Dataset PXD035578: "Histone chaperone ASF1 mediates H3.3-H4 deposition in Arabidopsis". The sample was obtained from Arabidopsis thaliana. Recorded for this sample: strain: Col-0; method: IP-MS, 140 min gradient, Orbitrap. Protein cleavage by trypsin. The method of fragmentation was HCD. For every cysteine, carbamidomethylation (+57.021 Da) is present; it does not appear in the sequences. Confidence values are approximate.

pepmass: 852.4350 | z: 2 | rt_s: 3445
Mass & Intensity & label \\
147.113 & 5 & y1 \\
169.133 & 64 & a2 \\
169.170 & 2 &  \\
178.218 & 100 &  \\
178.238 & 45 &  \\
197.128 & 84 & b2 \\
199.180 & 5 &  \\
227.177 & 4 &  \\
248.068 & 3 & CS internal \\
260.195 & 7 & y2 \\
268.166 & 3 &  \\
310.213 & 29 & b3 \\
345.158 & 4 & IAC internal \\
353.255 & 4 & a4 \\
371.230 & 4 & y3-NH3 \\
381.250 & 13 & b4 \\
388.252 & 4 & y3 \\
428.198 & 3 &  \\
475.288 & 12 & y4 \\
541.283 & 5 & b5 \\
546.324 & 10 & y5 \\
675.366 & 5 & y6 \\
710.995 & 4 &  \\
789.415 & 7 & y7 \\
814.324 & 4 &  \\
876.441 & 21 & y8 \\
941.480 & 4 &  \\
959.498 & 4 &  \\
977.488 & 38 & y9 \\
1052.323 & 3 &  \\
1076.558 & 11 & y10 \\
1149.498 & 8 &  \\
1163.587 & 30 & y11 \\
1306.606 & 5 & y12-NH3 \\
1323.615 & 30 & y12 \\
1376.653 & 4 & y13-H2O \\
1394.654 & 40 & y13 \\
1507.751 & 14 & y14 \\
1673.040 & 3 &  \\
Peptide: PVIACSVTSNEASQLK
Estimated confidence: secure
PTMs: only the fixed ones
Calculated mass: 1702.8560 Da
Error: -0.3 ppm
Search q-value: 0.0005
Stretches of unproven order: P1-V2